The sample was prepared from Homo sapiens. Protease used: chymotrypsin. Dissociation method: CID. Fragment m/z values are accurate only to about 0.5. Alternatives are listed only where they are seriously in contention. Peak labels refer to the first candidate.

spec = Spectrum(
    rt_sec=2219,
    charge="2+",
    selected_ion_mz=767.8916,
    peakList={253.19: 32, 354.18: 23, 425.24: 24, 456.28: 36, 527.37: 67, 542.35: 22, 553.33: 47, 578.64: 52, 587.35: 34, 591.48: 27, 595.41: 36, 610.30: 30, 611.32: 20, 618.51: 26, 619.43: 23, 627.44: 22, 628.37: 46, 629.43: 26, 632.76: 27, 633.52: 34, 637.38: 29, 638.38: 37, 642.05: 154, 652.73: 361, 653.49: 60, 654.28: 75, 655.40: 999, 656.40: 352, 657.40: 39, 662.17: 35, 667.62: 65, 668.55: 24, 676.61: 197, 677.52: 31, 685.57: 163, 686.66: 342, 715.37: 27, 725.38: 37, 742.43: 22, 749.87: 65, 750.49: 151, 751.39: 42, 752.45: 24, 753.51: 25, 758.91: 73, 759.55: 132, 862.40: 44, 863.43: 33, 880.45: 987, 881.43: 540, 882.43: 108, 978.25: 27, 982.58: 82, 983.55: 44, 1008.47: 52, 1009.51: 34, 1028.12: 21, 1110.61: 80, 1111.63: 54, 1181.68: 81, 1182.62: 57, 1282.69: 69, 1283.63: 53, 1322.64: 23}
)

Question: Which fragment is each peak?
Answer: 655.40 [b6+]; 880.45 [y8+]; 656.40 [b6+ isotope]; 676.61 [b13-H2O++]; 685.57 [b13++]; 642.05 [b12++]; 982.58 [b9+]; 1181.68 [b11+]; 1110.61 [b10+]; 654.28 [y6+]; 758.91 [precursor-H2O++]; 1282.69 [b12+]; 527.37 [b5+]; 1182.62 [b11+ isotope]; 1111.63 [b10+ isotope]; 1283.63 [b12+ isotope]; 1008.47 [y9+]; 553.33 [y5+]; 862.40 [y8-H2O+]; 983.55 [b9+ isotope]; 638.38 [b6-NH3+]; 456.28 [b4+]; 1009.51 [y9+ isotope]; 253.19 [y2+]; 752.45 [b7+]; 425.24 [y4+]; 354.18 [y3+]; 1322.64 [y12+]; 627.44 [a6+]

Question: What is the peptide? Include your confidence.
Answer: IVDKAQPETQATSF - 99%

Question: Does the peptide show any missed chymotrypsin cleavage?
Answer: Missed cleavages: none.

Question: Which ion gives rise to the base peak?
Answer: You are looking at b6+ at m/z 655.40, which corresponds to the first 6 residues (IVDKAQ), charge 1+.